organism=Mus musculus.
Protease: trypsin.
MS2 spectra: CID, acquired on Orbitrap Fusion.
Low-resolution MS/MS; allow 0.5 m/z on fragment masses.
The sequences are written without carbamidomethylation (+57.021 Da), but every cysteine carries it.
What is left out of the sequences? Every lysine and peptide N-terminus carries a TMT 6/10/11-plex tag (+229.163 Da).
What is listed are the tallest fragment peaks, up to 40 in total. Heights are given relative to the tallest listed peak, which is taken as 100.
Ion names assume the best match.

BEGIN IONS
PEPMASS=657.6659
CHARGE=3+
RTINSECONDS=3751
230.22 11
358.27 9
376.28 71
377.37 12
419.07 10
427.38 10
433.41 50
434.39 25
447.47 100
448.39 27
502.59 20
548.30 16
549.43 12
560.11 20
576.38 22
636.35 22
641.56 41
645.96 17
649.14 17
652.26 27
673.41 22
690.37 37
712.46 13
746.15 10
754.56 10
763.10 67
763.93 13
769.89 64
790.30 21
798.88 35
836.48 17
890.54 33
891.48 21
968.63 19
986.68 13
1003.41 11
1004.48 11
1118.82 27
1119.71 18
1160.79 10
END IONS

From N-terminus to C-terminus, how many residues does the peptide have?
The peptide has 13 residues.

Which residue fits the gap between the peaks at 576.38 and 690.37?
Between the peaks lies a gap of 113.99, matching asparagine (N), for which the residue mass is 114.04.

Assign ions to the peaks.
376.28 -> y1; 447.47 -> y2; 576.38 -> y3; 690.37 -> y4; 427.38 -> y5^2; 968.63 -> y6; 890.54 -> b6; 1003.41 -> b7; 502.59 -> b7^2; 1118.82 -> b8; 560.11 -> b8^2; 641.56 -> b9^2; 763.10 -> b11^2; 358.27 -> y1-H2O; 673.41 -> y4-NH3; 836.48 -> y5-NH3; 377.37 -> y1 M+1; 448.39 -> y2 M+1; 891.48 -> b6 M+1; 1119.71 -> b8 M+1

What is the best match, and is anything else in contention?
LCNDSALDYNEAK (0.99)